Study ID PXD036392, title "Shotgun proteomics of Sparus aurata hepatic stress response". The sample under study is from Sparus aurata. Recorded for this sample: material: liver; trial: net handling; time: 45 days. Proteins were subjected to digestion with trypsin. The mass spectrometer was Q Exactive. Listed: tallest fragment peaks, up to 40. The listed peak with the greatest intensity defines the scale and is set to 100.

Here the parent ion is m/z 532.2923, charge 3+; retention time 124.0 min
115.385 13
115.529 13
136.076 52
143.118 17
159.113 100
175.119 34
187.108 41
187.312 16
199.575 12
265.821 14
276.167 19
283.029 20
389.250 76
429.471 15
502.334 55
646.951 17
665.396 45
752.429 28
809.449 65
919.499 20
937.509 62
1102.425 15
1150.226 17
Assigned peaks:
- y1+, 175.119
- y2+, 276.167
- y3+, 389.250
- y4+, 502.334
- y5+, 665.396
- y6+, 752.429
- y7+, 809.449
- y9+, 937.509
- b2+, 187.108
- y9-H2O+, 919.499
- a2+, 159.113
- Y immonium, 136.076
Call: SVIGMGIGAGSYILTR (very strong)
Mods: none; Molecular formula: C70H119N19O21S; Monoisotopic mass: 1593.8549 Da; Backbone bonds with an ion: 9 of 15; Protein: N-myc downstream regulated 1a (NDRG1, A0A671Y858); Order not fixed by the main ion series: S1-V2, I3-I7, G8-A9